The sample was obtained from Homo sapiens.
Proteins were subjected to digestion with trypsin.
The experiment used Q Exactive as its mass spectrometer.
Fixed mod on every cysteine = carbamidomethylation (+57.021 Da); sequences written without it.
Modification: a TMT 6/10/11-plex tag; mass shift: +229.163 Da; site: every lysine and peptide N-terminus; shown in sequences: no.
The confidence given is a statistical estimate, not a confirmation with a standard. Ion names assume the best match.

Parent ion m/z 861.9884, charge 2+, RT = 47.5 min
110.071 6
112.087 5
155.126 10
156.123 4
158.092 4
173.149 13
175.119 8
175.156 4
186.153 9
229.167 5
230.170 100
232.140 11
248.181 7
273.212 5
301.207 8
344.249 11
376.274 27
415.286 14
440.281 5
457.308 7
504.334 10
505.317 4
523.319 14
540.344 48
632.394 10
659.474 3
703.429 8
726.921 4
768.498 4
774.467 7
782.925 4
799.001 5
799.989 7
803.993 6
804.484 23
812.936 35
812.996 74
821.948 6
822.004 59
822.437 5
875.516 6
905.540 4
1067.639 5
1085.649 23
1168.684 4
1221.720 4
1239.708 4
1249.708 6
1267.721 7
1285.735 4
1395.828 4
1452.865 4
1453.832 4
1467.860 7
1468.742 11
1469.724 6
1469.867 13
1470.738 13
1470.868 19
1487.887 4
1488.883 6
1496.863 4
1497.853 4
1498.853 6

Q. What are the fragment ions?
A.
m/z 376.274: y1 +K
m/z 504.334: y2 +Q
m/z 632.394: y3 +Q
m/z 703.429: y4 +A
m/z 774.467: y5 +A
m/z 875.516: y6 +T
m/z 1085.649: y8 +PL
m/z 301.207: b1 +A
m/z 457.308: b2 +R
m/z 1067.639: y8-H2O
m/z 1168.684: y9-H3PO4
m/z 440.281: b2-NH3
m/z 540.344: b3-H3PO4
m/z 273.212: a1
m/z 812.996: precursor-H3PO4++
m/z 112.087: imm(R-NH3)
m/z 230.170: whole tag

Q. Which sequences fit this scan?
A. ART[+79.9663]PLTAAQQK
Reliability: firm

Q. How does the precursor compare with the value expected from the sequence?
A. A theoretical m/z of 861.9870 puts the error at +1.6 ppm.

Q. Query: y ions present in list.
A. y1, y2, y3, y4, y5, y6 and y8.

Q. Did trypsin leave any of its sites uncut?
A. 1, on the C-terminal side of R2.